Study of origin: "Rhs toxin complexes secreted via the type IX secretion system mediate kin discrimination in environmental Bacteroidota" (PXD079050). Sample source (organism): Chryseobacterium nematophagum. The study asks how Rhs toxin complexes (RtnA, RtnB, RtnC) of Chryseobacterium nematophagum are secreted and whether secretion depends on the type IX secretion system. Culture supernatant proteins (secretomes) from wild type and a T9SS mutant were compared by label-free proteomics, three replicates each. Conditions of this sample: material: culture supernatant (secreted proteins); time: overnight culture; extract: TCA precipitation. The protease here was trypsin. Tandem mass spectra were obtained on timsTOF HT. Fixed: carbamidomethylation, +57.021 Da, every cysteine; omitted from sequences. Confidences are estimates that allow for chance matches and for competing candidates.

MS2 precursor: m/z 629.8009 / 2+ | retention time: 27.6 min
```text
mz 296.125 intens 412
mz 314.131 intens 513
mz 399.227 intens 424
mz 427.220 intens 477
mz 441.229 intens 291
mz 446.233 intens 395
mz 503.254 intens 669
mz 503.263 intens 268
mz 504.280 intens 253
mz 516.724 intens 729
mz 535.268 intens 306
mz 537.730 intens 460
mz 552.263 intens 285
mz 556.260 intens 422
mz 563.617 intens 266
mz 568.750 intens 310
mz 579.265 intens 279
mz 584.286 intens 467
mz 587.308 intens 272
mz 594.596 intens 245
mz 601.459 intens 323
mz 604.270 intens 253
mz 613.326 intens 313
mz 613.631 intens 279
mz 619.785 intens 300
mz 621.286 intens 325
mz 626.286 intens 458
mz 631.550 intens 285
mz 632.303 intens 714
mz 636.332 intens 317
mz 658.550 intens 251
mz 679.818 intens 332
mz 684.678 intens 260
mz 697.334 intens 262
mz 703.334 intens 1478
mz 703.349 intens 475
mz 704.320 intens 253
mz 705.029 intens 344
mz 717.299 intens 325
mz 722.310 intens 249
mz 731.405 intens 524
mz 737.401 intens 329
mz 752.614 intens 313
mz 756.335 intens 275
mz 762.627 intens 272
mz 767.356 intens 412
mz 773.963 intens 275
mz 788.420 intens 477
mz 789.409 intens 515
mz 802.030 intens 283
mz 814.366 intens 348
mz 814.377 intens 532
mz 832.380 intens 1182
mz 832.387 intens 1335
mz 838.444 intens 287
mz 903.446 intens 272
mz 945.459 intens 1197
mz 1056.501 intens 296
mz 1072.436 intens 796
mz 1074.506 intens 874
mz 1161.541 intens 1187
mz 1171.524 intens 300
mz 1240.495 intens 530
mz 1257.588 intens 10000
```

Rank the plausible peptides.
PSEIEAEGNGQK
ID confidence: high

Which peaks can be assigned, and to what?
296.125 [b3-H2O]; 314.131 [b3]; 427.220 [b4]; 446.233 [y4]; 503.254 [y5]; 556.260 [b5]; 621.286 [precursor-NH3(2+)]; 632.303 [y6]; 703.334 [y7]; 756.335 [b7]; 814.366 [y8-H2O]; 832.380 [y8]; 945.459 [y9]; 1056.501 [y10-H2O]; 1074.506 [y10]; 1161.541 [y11]

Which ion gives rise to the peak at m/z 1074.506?
The ion y10 accounts for m/z 1074.506: the last 10 residues (EIEAEGNGQK), charge 1+.